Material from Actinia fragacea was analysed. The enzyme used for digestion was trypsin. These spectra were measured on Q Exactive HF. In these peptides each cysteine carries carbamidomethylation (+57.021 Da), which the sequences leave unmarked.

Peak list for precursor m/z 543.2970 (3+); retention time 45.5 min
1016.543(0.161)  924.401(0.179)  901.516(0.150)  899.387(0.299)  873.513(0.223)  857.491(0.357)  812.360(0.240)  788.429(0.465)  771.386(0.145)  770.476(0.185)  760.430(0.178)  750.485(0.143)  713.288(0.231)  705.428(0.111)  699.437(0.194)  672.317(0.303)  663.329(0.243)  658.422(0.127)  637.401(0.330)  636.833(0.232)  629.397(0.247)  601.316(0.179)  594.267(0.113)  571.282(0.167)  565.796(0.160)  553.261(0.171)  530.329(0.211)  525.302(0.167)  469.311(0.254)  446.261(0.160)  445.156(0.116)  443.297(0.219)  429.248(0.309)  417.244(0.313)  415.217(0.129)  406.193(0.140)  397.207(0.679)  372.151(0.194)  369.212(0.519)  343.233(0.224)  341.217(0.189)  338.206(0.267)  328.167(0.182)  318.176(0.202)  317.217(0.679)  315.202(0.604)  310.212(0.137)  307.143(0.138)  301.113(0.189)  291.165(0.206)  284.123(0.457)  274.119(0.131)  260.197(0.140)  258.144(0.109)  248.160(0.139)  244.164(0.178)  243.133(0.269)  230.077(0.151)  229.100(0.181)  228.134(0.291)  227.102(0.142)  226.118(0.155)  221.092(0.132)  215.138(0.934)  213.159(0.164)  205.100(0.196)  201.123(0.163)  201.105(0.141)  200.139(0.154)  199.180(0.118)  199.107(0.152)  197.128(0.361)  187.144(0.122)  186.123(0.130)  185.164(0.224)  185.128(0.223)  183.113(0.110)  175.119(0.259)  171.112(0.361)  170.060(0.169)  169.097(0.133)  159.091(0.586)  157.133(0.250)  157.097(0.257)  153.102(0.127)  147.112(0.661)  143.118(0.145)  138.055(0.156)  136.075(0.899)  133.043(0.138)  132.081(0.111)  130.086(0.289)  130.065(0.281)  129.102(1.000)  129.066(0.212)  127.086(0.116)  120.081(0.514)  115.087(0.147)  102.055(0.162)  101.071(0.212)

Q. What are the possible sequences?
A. EIIAANDIDMVKPAK, probability 99%

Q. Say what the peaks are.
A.
m/z 102.06: a1
m/z 129.10: y1-H2O
m/z 130.09: y1-NH3
m/z 147.11: y1
m/z 200.14: y2-H2O
m/z 201.12: y2-NH3
m/z 215.14: a2
m/z 243.13: b2
m/z 315.20: y3
m/z 338.21: b3-H2O
m/z 443.30: y4
m/z 565.80: y10++
m/z 601.32: y11++
m/z 636.83: y12++
m/z 788.43: y7
m/z 901.52: y8
m/z 1016.54: y9

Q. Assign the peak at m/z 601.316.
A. At m/z 601.316 the ion is y11++, which denotes the last 11 residues (ANDIDMVKPAK), charge 2+.